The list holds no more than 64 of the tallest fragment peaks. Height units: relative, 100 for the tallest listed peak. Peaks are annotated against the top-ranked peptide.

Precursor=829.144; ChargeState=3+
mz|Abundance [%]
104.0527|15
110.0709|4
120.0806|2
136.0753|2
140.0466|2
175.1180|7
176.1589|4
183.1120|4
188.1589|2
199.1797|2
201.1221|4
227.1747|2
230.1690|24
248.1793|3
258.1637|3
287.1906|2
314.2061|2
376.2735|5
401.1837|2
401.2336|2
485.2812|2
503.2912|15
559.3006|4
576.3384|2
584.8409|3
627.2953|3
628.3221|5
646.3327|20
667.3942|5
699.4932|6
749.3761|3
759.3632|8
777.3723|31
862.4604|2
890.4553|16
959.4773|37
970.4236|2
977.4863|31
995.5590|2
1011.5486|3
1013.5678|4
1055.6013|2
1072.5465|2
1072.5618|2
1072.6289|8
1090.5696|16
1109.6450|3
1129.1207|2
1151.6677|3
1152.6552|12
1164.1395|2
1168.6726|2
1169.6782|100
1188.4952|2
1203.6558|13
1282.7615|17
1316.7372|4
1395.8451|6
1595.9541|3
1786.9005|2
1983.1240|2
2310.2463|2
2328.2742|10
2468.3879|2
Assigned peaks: 175.1180 [y1 +R], 503.2912 [y4 +QIS], 1072.6289 [y7 +PK(tmt)D], 1169.6782 [y8 +P], 1282.7615 [y9 +I], 1395.8451 [y10 +I], 1595.9541 [y12 +SL], 287.1906 [b1 +(tmt)-G], 401.2336 [b2 +N], 559.3006 [b4 +GT], 646.3327 [b5 +S], 777.3723 [b6 +M], 890.4553 [b7 +I], 977.4863 [b8 +S], 1090.5696 [b9 +L], 1203.6558 [b10 +I], 1316.7372 [b11 +I], 1983.1240 [b15], 485.2812 [y4-18], 1055.6013 [y7-17], 1151.6677 [y8-18], 1152.6552 [y8-17], 576.3384 [y8-18^2+], 628.3221 [b5-18], 759.3632 [b6-18], 959.4773 [b8-18], 1072.5618 [b9-18], 749.3761 [a6], 862.4604 [a7], 183.1120 [int IS-18], 199.1797 [int LI-28], 201.1221 [int IS], 227.1747 [int LI], 314.2061 [int ISL], 667.3942 [int PPK(tmt)D], 104.0527 [imm(M)], 230.1690 [cleaved tag]
Top hit: (tmt)-GNGTSMISLIIPPK(tmt)DQISR (prob. 99%)
Bond coverage: 13 of 18; Source protein: Eukaryotic peptide chain release factor subunit 1 (NEMVEDRAFT_v1g185421, A7S428); Position in protein: 30-48; Protein's organism: Nematostella vectensis; Neutral mass: 2484.410 Da

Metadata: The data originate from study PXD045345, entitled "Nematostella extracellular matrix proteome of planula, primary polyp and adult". The analysed material came from Nematostella vectensis. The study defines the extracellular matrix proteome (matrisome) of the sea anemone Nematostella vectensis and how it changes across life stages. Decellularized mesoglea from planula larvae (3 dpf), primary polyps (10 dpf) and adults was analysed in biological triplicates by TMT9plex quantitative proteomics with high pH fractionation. Recorded for this sample: material: decellularized mesoglea (extracellular matrix). The peptides result from digestion with trypsin. Acquisition instrument: Q Exactive.